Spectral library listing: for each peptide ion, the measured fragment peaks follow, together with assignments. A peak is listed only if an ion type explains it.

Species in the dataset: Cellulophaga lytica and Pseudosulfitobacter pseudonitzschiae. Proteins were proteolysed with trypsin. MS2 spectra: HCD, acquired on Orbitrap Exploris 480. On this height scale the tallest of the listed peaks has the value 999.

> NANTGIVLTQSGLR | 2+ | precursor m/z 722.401
1258.713 | 176 = y12 / 1241.679 | 52 = y12-NH3 / 1144.668 | 339 = y11 / 1043.621 | 565 = y10 / 986.601 | 229 = y9 / 873.516 | 999 = y8 / 774.448 | 600 = y7 / 661.363 | 434 = y6 / 653.329 | 44 = b7-NH3 / 571.284 | 72 = b6 /
560.317 | 116 = y5 / 554.259 | 80 = b6-NH3 / 553.271 | 52 = b6-H2O / 543.289 | 49 = y5-NH3 / 458.199 | 59 = b5 / 441.172 | 62 = b5-NH3 / 440.188 | 55 = b5-H2O / 432.257 | 86 = y4 / 401.178 | 99 = b4 / 345.224 | 39 = y3 /
300.130 | 92 = b3 / 283.104 | 51 = b3-NH3 / 273.119 | 48 = internal NTG / 216.098 | 112 = internal NT / 186.087 | 230 = b2 / 175.119 | 75 = y1 / 158.093 | 153 = a2
Posterior probability: 99%

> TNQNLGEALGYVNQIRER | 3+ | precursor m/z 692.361
930.491 | 304 = y16++ / 921.978 | 161 = y16-NH3++ / 921.481 | 44 = y16-H2O++ / 866.463 | 380 = y15++ / 857.956 | 62 = y15-NH3++ / 809.442 | 321 = y14++ / 752.898 | 999 = y13++ / 724.384 | 133 = y12++ / 686.690 | 52 = p-NH3+++ / 659.866 | 218 = y11++ /
624.346 | 95 = y10++ / 571.285 | 50 = b5 / 567.807 | 134 = y9++ / 458.200 | 52 = b4 / 441.169 | 53 = b4-NH3 / 344.156 | 59 = b3 / 243.109 | 61 = internal NQ / 216.098 | 115 = b2 / 175.119 | 48 = y1 / 136.076 | 203 = imm. Y /
101.071 | 77 = imm. Q
Posterior probability: 99%

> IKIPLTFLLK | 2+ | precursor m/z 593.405
1072.724 | 27 = y9 / 944.619 | 358 = y8 / 831.535 | 999 = y7 / 813.523 | 24 = b7 / 734.478 | 29 = y6 / 685.431 | 113 = internal PLTFLL / 621.395 | 58 = y5 / 572.347 | 83 = internal PLTFL / 536.862 | 34 = y9++ / 520.350 | 40 = y4 /
459.264 | 56 = internal PLTF / 416.271 | 99 = y7++ / 373.280 | 43 = y3 / 362.208 | 17 = internal LTF / 355.271 | 283 = b3 / 337.260 | 85 = b3-H2O / 312.192 | 29 = internal PLT / 294.183 | 22 = internal PLT-H2O / 242.186 | 348 = b2 / 225.160 | 18 = b2-NH3 /
224.176 | 18 = b2-H2O / 211.145 | 18 = internal IP / 183.149 | 23 = internal IP-CO / 147.113 | 31 = y1 / 129.102 | 676 = y1-H2O / 120.081 | 24 = imm. F
Posterior probability: 99%

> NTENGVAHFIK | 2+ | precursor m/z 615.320
1014.536 | 400 = y9 / 885.494 | 448 = y8 / 771.452 | 287 = y7 / 606.810 | 165 = p-NH3++ / 544.326 | 164 = y4 / 260.197 | 624 = y2 / 216.098 | 321 = b2 / 188.103 | 284 = a2 / 147.113 | 325 = y1 / 129.102 | 999 = y1-H2O
Posterior probability: 99%

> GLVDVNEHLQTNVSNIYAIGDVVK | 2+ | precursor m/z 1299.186
1733.928 | 305 = y16 / 1620.850 | 305 = y15 / 1492.799 | 265 = y14 / 1419.724 | 288 = b13 / 1391.759 | 194 = y13 / 1320.656 | 137 = b12 / 1290.677 | 762 = p-NH3++ / 1290.179 | 221 = p-H2O++ / 1277.702 | 164 = y12 / 1206.617 | 176 = b11 /
1178.641 | 404 = y11 / 1164.591 | 125 = y21++ / 1105.565 | 414 = b10 / 984.502 | 128 = b18++ / 977.509 | 641 = b9 / 936.006 | 199 = y17++ / 867.448 | 203 = b16++ / 727.362 | 151 = b7 / 701.419 | 443 = y7 / 687.369 | 130 = y13-H2O++ /
630.383 | 454 = y6 / 517.298 | 999 = y5 / 460.276 | 132 = y4 / 385.208 | 196 = b4 / 345.250 | 278 = y3 / 246.182 | 196 = y2
Posterior probability: 99%

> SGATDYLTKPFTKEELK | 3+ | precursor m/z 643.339
1220.691 | 178 = y10 / 991.548 | 999 = y8 / 920.989 | 291 = y16++ / 892.480 | 452 = y15++ / 856.961 | 939 = y14++ / 806.437 | 728 = y13++ / 748.923 | 586 = y12++ / 667.391 | 350 = y11++ / 637.336 | 198 = p-H2O+++ / 610.851 | 189 = y10++ /
571.644 | 173 = y14+++ / 496.281 | 244 = y8++ / 260.197 | 237 = y2 / 230.151 | 227 = internal TK / 216.098 | 391 = b3 / 147.113 | 237 = y1 / 145.061 | 696 = b2 / 136.076 | 315 = imm. Y / 129.102 | 606 = y1-H2O / 117.066 | 240 = a2
Posterior probability: 99%